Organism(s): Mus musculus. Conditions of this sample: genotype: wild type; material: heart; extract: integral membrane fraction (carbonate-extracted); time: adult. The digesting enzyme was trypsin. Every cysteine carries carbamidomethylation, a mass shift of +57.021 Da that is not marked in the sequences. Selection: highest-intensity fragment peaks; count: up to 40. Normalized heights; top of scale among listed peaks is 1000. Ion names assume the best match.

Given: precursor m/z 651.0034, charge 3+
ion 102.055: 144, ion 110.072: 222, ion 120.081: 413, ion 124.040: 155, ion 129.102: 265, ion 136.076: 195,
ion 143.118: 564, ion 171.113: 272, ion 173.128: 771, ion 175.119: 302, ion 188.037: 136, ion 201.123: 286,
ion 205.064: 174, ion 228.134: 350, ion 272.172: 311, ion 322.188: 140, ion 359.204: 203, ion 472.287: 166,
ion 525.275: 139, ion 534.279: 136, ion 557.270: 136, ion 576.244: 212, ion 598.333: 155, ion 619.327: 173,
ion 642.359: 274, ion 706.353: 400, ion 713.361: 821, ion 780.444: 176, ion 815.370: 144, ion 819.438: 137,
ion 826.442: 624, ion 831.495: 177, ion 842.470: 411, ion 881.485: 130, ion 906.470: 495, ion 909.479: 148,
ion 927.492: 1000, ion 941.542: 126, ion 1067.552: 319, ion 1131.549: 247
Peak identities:
175.119 y1+ +R
272.172 y2+ +P
359.204 y3+ +S
472.287 y4+ +L
619.327 y5+ +M[+15.9949]
706.353 y6+ +S
819.438 y7+ +L
906.470 y8+ +S
576.244 b5+
228.134 y4-NH3++
642.359 y6-CH4SO+
842.470 y8-CH4SO+
941.542 y9-CH4SO+
815.370 b8-H2O+
Assignment: SCTQVIGSLVSLSM[+15.9949]LSPR (99%)
Modifications: oxidation on M14; Monoisotopic mass: 1949.9914 Da; Protein match: Mitochondrial potassium channel ATP-binding subunit (Abcb8, Q9CXJ4); Observed mass: 1949.988 Da